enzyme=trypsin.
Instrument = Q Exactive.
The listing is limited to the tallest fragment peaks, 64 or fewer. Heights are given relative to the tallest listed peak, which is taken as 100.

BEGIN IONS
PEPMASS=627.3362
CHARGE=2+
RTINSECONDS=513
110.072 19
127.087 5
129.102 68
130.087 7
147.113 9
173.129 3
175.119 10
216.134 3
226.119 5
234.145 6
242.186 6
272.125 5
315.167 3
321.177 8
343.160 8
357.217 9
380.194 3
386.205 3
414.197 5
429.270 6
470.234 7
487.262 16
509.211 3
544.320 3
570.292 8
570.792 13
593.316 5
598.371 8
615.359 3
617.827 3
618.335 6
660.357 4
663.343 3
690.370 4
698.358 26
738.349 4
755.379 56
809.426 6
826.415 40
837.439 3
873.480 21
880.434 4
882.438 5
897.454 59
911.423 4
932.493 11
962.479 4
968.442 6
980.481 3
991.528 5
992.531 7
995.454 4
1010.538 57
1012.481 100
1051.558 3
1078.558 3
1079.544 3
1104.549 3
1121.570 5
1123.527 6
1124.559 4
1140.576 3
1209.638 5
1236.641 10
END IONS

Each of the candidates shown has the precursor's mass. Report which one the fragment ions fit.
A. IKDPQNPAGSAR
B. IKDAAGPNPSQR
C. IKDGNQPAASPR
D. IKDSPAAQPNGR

The answer is B, IKDAAGPNPSQR.

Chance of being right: 99%
Peak labels: y1 = 175.119, internal AGP = 226.119, b2 = 242.186, internal KDA = 315.167, b3 = 357.217, internal KDAA = 386.205, y4-NH3 = 470.234, y4 = 487.262, y11^2 = 570.792, y6 = 698.358, y7-NH3 = 738.349, y7 = 755.379, y8 = 826.415, y9-NH3 = 880.434, y9 = 897.454, y10-NH3 = 995.454, y10 = 1012.481, a11 = 1051.558, b11 = 1079.544, y11 = 1140.576